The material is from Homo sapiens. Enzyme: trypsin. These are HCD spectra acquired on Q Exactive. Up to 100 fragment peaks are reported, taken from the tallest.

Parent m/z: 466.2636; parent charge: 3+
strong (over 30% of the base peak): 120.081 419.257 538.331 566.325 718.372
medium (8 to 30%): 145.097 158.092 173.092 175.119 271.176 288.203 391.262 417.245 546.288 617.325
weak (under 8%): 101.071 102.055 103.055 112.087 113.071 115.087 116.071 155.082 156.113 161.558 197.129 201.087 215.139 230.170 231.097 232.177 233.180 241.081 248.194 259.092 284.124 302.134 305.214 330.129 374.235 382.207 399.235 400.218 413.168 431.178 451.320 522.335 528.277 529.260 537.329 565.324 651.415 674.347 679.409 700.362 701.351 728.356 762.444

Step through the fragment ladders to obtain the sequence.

Charge 3+ and m/z 466.2636 put the neutral mass of the precursor at 1395.769 Da.

y series, read from the C-terminus, starting from water plus a proton (19.018):
y1 175.119: +156.101 = R
y2 288.203: +113.084 = L/I
y3 417.245: +129.042 = E
y4 546.288: +129.043 = E
y5 617.325: +71.037 = A
y6 718.372: +101.047 = T
From the last y ion up to MH+: 678.40 = a gap (residues unknown)

With a proton (1.007) as the starting point, the b ladder from the N-terminus reads:
b1 419.257: +418.250 = N with the terminal +304.21
b2 566.325: +147.068 = F
b3 679.409: +113.084 = L/I

The matched peptide is [+304.2071]-NFITAEELR, calculated mass 1395.768 Da. Caveat: nothing in these steps tells L from I.

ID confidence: 0.99
Interpreted peaks: imm. E 102.055, imm. R-17 112.087, imm. F 120.081, internal-TA-28 145.097, internal-TA-18 155.082, y1-17 158.092, internal-TA 173.092, y1 175.119, internal-IT-18 197.129, internal-AE 201.087, internal-IT 215.139, internal-EE-28 231.097, internal-EE-18 241.081, internal-EE 259.092, y2-17 271.176, internal-TAE-18 284.124, y2 288.203, internal-TAE 302.134, whole tag 305.214, internal-AEE 330.129, a1 391.262, y3-18 399.235, y3-17 400.218, y3 417.245, b1 419.257, internal-TAEE 431.178, y4-18 528.277, y4-17 529.260, a2 538.331, y4 546.288, b2 566.325, y5 617.325, a3 651.415, b3 679.409, y6-18 700.362, y6-17 701.351, y6 718.372, b4-18 762.444